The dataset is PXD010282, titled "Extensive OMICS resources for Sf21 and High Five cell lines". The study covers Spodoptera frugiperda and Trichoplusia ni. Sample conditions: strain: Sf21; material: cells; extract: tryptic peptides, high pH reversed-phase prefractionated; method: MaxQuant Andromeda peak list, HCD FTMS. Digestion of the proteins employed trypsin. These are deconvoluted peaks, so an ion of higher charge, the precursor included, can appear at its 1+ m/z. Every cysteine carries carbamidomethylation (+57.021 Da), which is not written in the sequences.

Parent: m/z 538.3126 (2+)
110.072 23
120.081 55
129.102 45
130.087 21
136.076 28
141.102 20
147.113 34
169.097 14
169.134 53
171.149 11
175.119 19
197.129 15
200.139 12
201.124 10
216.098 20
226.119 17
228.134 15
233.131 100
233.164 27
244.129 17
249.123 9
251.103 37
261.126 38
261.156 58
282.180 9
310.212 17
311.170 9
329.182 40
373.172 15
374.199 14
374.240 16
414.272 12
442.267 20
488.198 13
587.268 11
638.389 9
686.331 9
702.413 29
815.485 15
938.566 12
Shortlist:
1) M[Oxidation]LLTNIINK 99%
Chemical formula: C47H86N12O14S; Intensity explained: 49%
What each peak is: 233.131: a2, 261.156: y2, 129.102: y1-H2O, 329.182: int(LTN), 261.126: b2, 147.113: y1, 702.413: y6, 130.087: y1-NH3, 442.267: int(LLTN), 244.129: y2-NH3, 310.212: b3-CH4SO, 374.240: y3, 197.129: b2-CH4SO, 311.170: int(LTN-H2O), 638.389: b6-CH4SO